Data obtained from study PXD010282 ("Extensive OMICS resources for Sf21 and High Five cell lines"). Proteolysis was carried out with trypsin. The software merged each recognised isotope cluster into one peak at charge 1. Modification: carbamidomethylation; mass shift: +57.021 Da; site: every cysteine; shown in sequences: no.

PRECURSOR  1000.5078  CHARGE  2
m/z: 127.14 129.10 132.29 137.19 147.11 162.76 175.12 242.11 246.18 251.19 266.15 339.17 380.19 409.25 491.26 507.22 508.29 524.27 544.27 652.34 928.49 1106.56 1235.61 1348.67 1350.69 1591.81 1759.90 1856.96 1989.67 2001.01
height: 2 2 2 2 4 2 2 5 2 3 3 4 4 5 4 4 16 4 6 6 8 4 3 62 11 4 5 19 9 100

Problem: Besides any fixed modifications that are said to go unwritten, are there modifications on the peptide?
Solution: No.

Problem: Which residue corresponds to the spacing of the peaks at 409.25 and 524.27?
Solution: The gap is 115.02, which matches aspartate (D), residue mass 115.03.

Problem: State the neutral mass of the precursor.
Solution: It is 1999.001 Da, since (m/z − 1.00728) × 2 gives that value.

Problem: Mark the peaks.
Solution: y1 147.11 | y2 246.18 | y3 409.25 | y4 524.27 | y16²⁺ 928.49 | b3 242.11 | b4 339.17 | b7 652.34 | b11 1106.56 | b12 1235.61 | b13 1348.67 | y1-H2O 129.10 | b6-NH3 507.22 | int(PPA) 266.15 | int(PPAN) 380.19 | int(PPANK) 508.29

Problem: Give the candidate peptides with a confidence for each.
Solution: SGPPANKPTQQEIQDYVK
Match confidence: confident, 99%

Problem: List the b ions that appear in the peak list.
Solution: b3, b4, b7, b11, b12 and b13.

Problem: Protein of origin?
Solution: Serrate RNA effector molecule homolog (LOC118279610, A0A9R0DWT5, Spodoptera frugiperda), residues 682 to 699 (other genes whose proteins hold it: 2).